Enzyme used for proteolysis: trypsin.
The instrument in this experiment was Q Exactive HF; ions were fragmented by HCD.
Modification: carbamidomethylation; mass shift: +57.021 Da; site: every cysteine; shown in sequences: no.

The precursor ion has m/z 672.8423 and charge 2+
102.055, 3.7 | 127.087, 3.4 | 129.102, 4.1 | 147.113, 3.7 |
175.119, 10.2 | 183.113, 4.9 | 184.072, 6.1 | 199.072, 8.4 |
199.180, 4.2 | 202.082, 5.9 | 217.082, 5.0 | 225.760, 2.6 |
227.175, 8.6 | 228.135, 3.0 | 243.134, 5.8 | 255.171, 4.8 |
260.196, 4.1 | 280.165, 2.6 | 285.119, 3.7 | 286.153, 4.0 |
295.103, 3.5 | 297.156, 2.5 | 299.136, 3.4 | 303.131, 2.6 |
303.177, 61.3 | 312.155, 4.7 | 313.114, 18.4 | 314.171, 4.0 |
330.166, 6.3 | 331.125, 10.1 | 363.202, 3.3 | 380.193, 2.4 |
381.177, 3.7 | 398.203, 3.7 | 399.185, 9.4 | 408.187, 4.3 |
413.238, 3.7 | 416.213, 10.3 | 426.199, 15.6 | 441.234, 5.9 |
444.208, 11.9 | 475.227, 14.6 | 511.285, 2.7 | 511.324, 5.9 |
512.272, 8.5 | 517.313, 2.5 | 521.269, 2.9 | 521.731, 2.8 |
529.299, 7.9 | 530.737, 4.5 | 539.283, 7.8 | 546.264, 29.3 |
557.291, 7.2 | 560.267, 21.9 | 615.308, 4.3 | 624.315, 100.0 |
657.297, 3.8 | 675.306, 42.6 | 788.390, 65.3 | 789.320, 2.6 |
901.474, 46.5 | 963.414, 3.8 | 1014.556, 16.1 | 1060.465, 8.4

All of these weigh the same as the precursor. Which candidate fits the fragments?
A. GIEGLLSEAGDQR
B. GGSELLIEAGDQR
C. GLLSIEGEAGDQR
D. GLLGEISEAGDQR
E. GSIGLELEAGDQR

B, which is GGSELLIEAGDQR. Count the b and y ions that match: 5 for A, 12 for B, 5 for C, 5 for D and 7 for E.

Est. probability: 99%
Fragment matches:
* 102.06 = E immonium
* 175.12 = y1
* 184.07 = b3-H2O
* 199.07 = int. SE-H2O
* 199.18 = int. LL-CO
* 202.08 = b3
* 217.08 = int. SE
* 227.18 = int. LL
* 243.13 = int. EL
* 286.15 = y2-NH3
* 303.13 = a4
* 303.18 = y2
* 312.16 = int. SEL-H2O
* 313.11 = b4-H2O
* 314.17 = int. IEA
* 330.17 = int. SEL
* 331.13 = b4
* 416.21 = a5
* 426.20 = b5-H2O
* 444.21 = b5
* 475.23 = y4
* 529.30 = a6
* 539.28 = b6-H2O
* 546.26 = y5
* 557.29 = b6
* 657.30 = y6-H2O
* 675.31 = y6
* 788.39 = y7
* 901.47 = y8
* 1014.56 = y9